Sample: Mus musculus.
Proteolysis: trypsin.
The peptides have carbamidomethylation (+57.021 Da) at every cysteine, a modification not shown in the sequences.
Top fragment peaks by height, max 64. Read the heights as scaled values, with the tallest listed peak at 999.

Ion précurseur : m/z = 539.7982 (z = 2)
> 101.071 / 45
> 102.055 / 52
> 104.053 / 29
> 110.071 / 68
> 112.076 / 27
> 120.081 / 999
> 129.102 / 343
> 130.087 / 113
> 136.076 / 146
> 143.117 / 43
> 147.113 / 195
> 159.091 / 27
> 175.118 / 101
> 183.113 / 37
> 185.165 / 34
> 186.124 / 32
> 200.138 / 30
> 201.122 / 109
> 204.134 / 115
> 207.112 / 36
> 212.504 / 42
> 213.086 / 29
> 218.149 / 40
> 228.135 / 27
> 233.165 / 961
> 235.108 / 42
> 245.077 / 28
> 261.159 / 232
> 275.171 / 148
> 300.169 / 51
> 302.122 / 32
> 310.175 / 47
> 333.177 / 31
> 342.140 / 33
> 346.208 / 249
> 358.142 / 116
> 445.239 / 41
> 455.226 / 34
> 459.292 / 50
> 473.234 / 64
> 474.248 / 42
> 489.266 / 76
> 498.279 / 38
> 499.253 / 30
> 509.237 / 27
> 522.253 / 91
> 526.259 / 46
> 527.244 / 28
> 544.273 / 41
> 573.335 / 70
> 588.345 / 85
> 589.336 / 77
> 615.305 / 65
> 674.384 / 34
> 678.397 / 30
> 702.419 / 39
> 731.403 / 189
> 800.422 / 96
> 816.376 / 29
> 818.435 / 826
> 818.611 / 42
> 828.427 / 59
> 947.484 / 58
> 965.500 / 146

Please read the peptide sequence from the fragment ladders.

The uncharged mass of the precursor at m/z 539.7982 (2+) is 1077.582 Da.

For the y series, read from the C-terminus and start from water plus a proton (19.018):
y1 147.113: +128.095 = K
y2 204.134: +57.021 = G
y3 275.171: +71.037 = A
y4 346.208: +71.037 = A
y5 459.292: +113.084 = L/I
y6 573.335: +114.043 = N
y7 674.384: +101.049 = T
y8 731.403: +57.019 = G
y9 818.435: +87.032 = S
y10 965.500: +147.065 = F
The gap from the last y ion to the whole peptide (MH+) is 113.09, which corresponds to L/I

The peptide comes out as LFSGTNIAAGK, calculated mass 1077.582 Da. Caveat: nothing in these steps tells L from I.

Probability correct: 99%
Ion assignments: 147.113 [y1], 204.134 [y2], 275.171 [y3], 346.208 [y4], 459.292 [y5], 573.335 [y6], 674.384 [y7], 731.403 [y8], 818.435 [y9], 965.500 [y10], 261.159 [b2], 129.102 [y1-H2O], 130.087 [y1-NH3], 186.124 [y2-H2O], 800.422 [y9-H2O], 947.484 [y10-H2O], 474.248 [y10-H2O++], 233.165 [a2], 200.138 [int(NI-CO)], 207.112 [int(FS-CO)], 228.135 [int(NI)], 235.108 [int(FS)], 120.081 [F immonium]